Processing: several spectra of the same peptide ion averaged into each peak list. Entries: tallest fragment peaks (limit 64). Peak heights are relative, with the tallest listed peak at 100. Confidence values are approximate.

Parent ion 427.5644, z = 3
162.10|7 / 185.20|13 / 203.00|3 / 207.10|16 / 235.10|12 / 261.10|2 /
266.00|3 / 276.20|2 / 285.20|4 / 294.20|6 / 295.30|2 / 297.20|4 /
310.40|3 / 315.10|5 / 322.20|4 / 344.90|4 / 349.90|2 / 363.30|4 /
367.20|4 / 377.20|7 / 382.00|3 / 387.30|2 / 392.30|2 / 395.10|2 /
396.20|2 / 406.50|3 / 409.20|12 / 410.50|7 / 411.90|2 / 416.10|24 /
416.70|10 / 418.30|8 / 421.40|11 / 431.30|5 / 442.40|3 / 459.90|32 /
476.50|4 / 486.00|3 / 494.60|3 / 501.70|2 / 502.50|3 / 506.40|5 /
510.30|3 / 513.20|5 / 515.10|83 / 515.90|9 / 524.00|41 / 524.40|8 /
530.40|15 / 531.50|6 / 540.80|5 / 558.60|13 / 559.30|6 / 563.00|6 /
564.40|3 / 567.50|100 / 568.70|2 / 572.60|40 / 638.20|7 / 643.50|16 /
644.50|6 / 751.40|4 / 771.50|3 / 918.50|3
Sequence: FSQFQLVHFK
Conf.: very high
Mods: none
Chemical formula: C63H89N15O14
Bonds covered: 8 of 9
Source protein: Ubiquitin carboxyl-terminal hydrolase mug105 (mug105, O13979)
Residues: 213-222
Stretches of unproven order: F9-K10
Peak identities:
207.10	a2
235.10	b2
294.20	y2
322.20	y5++
363.30	b3
416.70	b7-H2O++
431.30	y3
459.90	y7++
510.30	b4
524.00	y8++
530.40	y4
531.50	y4 isotope
558.60	y9-H2O++ or b9-H2O++
567.50	y9++
638.20	b5
643.50	y5
644.50	y5 isotope
751.40	b6
771.50	y6
918.50	y7

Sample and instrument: The sample was sourced from Schizosaccharomyces pombe. Fragmentation | CID. The fragment scans are low resolution (about ±0.5 m/z).